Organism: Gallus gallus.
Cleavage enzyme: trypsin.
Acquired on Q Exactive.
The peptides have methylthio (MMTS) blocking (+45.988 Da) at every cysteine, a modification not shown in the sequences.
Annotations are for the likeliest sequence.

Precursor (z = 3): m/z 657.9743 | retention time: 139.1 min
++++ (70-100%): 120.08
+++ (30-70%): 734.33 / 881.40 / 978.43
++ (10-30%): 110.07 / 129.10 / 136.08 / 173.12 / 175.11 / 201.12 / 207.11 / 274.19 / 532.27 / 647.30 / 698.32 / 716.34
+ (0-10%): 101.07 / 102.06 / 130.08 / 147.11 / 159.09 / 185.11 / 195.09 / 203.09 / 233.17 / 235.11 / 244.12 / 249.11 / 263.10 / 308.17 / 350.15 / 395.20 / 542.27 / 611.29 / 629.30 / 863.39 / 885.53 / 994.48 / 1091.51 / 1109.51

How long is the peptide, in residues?
17 amino acid residues.

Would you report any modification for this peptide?
No, none to report.

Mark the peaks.
y2+ +VR (274.19) | y4+ +EE (532.27) | y5+ +D (647.30) | y6+ +S (734.33) | y7+ +F (881.40) | y8+ +I (994.48) | y9+ +D (1109.51) | b2+ +HG (195.09) | b3+ +I (308.17) | b4+ +S (395.20) | b5+ +F (542.27) | b6+ +S (629.30) | b7+ +S (716.34) | b8+ +F (863.39) | b9+ +D (978.43) | b10+ +I (1091.51) | b6-H2O+ (611.29) | b7-H2O+ (698.32) | int(IS) (201.12) | int(SF-CO) (207.11) | int(SF) (235.11) | int(FD) (263.10) | imm E (102.06) | imm H (110.07) | imm F (120.08)

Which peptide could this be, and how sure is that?
#1 HGISFSSFDIFSDEEVR, very strong, 99%

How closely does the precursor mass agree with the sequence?
The expected m/z is 657.9743, making the error 0.0 ppm.

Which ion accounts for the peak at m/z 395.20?
That peak, m/z 395.20, is b4+: the first 4 residues (HGIS), charge 1+.

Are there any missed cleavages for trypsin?
The peptide contains none.

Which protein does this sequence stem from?
Glutaredoxin-3 (GLRX3, A0A8V0X242), residues 165 to 181.